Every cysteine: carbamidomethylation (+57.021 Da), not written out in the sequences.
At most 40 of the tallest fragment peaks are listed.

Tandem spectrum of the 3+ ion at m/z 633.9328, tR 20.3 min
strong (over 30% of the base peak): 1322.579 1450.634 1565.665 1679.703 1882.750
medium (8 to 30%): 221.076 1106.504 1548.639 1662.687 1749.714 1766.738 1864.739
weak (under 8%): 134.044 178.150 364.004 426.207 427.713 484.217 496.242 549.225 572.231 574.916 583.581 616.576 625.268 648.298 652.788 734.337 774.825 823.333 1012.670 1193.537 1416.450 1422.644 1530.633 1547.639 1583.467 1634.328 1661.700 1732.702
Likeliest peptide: GPRDQGSRHDSEQDNSD - high, 99%
Monoisotopic mass: 1898.7739 Da
Matched intensity: 75%
Protein: RNA-binding protein FUS (FUS, P35637)
Position in protein: 267-283
Measured neutral mass: 1898.777 Da
Marked peaks: y1 = 134.044 | y2 = 221.076 | b4 = 426.207 | b8 2+ = 427.713 | b9 2+ = 496.242 | b12-H2O 2+ = 652.788 | b14-NH3 2+ = 774.825 | b10 = 1106.504 | b11 = 1193.537 | b12 = 1322.579 | a13 = 1422.644 | b13 = 1450.634 | b14-H2O = 1547.639 | b14-NH3 = 1548.639 | b14 = 1565.665 | b15-H2O = 1661.700 | b15-NH3 = 1662.687 | b15 = 1679.703 | b16-NH3 = 1749.714 | b16 = 1766.738

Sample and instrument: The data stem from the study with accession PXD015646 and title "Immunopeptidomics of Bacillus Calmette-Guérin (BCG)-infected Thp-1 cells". PMA-differentiated THP-1 cells infected with BCG-GFP; lysis, immunoprecipitation with W6/32 (HLA class I), acid elution, RP-HPLC cleanup into two pooled fractions (odd/even); nanoLC-MS/MS on Orbitrap Fusion Lumos, HCD, searched with no enzyme specificity. Conditions of this sample: organism: Homo sapiens infected with Mycobacterium bovis BCG; strain: THP-1; material: macrophage-like cells (PMA-differentiated); treatment: infection with BCG-GFP; extract: HLA class I-bound peptides (W6/32 immunoprecipitation); fraction: pooled odd HPLC fractions. The analysis was done without digesting the sample with a protease. The measurements were made on Orbitrap Fusion Lumos.